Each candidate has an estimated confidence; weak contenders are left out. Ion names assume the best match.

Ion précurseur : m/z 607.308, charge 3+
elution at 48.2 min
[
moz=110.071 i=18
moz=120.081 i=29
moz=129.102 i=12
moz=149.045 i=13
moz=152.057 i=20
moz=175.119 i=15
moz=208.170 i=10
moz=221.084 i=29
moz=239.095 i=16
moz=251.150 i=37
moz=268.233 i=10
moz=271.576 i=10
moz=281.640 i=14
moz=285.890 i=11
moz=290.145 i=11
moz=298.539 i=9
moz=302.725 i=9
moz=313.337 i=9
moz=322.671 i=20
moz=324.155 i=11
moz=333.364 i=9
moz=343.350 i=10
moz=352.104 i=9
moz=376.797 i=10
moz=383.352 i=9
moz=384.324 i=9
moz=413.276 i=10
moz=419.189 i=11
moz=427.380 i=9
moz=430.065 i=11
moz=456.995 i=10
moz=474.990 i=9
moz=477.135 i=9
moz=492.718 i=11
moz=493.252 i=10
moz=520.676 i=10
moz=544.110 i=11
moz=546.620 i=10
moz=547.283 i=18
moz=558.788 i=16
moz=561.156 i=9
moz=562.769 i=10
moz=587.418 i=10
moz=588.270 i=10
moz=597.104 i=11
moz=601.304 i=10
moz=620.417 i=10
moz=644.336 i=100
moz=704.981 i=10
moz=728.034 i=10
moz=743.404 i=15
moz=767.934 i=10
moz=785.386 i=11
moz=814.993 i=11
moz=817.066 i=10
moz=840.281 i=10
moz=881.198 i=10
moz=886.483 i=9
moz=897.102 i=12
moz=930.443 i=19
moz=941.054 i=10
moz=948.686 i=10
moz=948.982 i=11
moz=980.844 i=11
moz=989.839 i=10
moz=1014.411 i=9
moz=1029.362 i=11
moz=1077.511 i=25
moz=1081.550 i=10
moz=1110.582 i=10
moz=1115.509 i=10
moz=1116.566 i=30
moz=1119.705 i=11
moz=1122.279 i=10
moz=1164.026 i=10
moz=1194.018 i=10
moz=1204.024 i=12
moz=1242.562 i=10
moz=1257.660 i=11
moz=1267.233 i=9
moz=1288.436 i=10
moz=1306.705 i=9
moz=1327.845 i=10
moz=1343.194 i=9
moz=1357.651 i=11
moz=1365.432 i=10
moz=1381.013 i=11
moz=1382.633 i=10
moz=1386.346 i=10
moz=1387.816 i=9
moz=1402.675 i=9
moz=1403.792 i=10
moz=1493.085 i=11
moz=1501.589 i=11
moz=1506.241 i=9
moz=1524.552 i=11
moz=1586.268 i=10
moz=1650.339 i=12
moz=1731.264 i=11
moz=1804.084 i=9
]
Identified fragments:
mz,ion
644.336,y5
251.150,b2
1116.566,y9
120.081,imm F
1077.511,b9
322.671,y5²⁺
930.443,b8
547.283,y4
110.071,imm H
558.788,y9²⁺
175.119,y1
743.404,y6
785.386,y13²⁺
290.145,y2
419.189,y3
324.155,PPE internal
493.252,b4
601.304,precursor-H2O³⁺
ID: HLQNNPPEFVPKEDR (very high)
Modifications: none | Backbone bonds with an ion: 10 of 14 | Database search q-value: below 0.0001 | Protein match: Peptidase M20 dimerisation domain-containing protein (CHLRE_02g105500v5, A8I459) | Measured neutral mass: 1818.902 Da

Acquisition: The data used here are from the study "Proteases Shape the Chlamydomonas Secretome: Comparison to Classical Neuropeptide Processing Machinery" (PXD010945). Species: Chlamydomonas reinhardtii. Sample details: material: soluble secretome of mating gametes; extract: SDS-PAGE gel slice, tryptic digest. enzyme=trypsin. The peptides were measured on Orbitrap Fusion.